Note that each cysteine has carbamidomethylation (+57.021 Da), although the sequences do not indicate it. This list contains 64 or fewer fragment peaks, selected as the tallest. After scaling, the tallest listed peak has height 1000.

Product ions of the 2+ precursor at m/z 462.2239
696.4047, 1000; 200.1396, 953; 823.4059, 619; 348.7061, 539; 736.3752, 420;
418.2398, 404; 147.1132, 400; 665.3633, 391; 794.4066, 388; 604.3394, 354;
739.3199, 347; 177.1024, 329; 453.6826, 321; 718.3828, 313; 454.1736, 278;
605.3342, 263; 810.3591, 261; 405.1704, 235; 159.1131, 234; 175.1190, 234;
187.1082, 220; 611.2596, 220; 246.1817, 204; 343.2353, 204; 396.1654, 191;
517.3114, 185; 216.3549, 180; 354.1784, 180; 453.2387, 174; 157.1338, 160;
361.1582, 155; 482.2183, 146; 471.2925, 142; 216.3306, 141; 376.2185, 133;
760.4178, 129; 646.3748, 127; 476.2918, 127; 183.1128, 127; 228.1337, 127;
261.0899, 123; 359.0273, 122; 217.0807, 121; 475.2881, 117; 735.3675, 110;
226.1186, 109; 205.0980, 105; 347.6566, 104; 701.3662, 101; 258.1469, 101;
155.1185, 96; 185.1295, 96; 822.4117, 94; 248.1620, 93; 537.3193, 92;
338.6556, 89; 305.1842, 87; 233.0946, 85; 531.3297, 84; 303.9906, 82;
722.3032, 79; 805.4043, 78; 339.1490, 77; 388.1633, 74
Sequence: LAQECFR, probable
Mods: only the fixed ones; Formula: C39H62N12O12S; Calculated mass: 922.4331 Da; Matched intensity: 12%; Backbone bonds with an ion: 5 of 6; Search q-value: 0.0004; Neutral mass: 922.433 Da; Residues the ladder does not order: C5-F6
Fragment annotation:
  157.1338 a2
  175.1190 y1
  185.1295 b2
  361.1582 y5-H2O 2+
  482.2183 y3
  611.2596 y4
  739.3199 y5
  810.3591 y6
Probably mixed in: VSMEVAASK [z=2] - y1 147.1132, b2 187.1082, y3 305.1842, y4 376.2185, y5 475.2881, y7 735.3675

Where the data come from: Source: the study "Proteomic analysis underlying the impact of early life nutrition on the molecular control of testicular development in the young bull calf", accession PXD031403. Sampled organism(s): Bos taurus. Experimental condition: material: testes parenchyma. The protease here was trypsin. Fragmentation was carried out by HCD, with Q Exactive as the instrument.